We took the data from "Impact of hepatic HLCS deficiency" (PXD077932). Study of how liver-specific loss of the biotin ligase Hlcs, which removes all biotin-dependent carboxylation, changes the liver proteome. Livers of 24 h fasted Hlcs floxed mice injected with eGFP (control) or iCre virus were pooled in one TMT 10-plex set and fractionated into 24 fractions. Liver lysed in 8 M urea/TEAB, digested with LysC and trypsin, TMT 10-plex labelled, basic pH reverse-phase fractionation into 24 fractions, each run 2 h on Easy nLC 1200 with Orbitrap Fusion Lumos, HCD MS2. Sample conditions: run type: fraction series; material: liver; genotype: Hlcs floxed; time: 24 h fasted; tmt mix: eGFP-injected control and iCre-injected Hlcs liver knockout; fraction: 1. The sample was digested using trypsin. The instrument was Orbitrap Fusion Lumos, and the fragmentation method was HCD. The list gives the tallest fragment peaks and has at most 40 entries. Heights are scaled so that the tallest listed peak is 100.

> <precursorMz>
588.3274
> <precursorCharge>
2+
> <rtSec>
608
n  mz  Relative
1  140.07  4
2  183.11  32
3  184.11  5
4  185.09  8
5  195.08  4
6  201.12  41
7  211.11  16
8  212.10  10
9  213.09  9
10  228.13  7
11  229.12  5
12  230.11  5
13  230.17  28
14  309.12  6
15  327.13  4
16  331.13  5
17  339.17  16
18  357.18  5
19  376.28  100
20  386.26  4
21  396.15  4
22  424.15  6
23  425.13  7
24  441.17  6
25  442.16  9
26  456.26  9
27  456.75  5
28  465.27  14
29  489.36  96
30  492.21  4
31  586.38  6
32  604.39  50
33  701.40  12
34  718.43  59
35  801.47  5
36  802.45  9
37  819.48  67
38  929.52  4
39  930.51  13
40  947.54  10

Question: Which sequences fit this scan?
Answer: EVQTNDLK[TMT6plex] 0.99

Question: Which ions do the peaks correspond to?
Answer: 201.12: a2, 211.11: b2-H2O, 212.10: int(QT-H2O), 228.13: int(VQ), 229.12: b2, 230.11: int(QT), 230.17: intact tag, 331.13: int(TND), 339.17: b3-H2O, 357.18: b3, 376.28: y1, 465.27: y6-H2O^2, 489.36: y2, 586.38: y3-H2O, 604.39: y3, 701.40: y4-NH3, 718.43: y4, 801.47: y5-H2O, 802.45: y5-NH3, 819.48: y5, 929.52: y6-H2O, 930.51: y6-NH3, 947.54: y6

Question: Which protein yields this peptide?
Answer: Small ribosomal subunit protein eS1 (Rps3a, P97351), residues 175 to 182; it is shared, with other genes numbering 1.

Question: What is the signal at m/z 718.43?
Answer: m/z 718.43 represents y4, namely the last 4 residues (NDLK), charge 1+.